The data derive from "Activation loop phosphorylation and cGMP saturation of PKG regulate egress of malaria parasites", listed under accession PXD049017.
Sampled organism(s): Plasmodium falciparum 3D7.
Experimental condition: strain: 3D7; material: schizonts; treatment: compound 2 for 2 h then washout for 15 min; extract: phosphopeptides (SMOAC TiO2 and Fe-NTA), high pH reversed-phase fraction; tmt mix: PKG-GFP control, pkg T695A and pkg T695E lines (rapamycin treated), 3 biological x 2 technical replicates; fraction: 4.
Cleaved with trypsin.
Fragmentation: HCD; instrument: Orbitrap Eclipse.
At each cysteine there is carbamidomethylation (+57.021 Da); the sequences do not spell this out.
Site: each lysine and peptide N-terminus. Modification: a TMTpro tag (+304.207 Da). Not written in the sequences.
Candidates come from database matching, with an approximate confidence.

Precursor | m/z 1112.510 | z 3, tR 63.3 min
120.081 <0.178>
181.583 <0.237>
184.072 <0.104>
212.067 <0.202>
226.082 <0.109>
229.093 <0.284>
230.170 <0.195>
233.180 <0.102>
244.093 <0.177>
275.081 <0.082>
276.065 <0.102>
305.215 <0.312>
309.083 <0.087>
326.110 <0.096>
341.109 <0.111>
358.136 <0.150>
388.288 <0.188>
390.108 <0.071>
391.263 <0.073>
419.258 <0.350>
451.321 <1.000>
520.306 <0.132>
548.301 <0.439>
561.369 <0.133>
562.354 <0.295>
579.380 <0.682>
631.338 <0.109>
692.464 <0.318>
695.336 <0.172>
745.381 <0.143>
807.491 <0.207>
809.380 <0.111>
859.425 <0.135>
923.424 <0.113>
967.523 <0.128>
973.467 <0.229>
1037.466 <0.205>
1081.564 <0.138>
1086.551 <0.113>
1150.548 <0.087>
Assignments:
y1 +K: 451.32
y2 +Q: 579.38
y3 +I: 692.46
y4 +D: 807.49
y5 +C: 967.52
y6 +N: 1081.56
b1 +N: 419.26
b2 +E: 548.30
b3 +M[Oxidation]: 695.34
b4 +N: 809.38
b5 +N: 923.42
b6 +N: 1037.47
b7 +L: 1150.55
y2-H2O: 561.37
y2-NH3: 562.35
b3-CH4SO: 631.34
b4-CH4SO: 745.38
b5-CH4SO: 859.43
b6-CH4SO: 973.47
b7-CH4SO: 1086.55
a1: 391.26
a2: 520.31
internal-NE-H2O: 226.08
internal-NN: 229.09
internal-NE: 244.09
internal-NC: 275.08
internal-CD: 276.07
internal-NNE: 358.14
internal-NCD: 390.11
F immonium: 120.08
tag ion: 305.22
Putative peptide: NEM[Oxidation]NNNLNNEFNNNEENCDIQK (confident, 99%)
Molecular formula: C122[13C]14H213N37[15N]4O52S2 | Calculated monoisotopic mass: 3334.5076 Da | Matched intensity: 84% | Protein's organism: Plasmodium falciparum | Order not fixed by the main ion series: N8-E16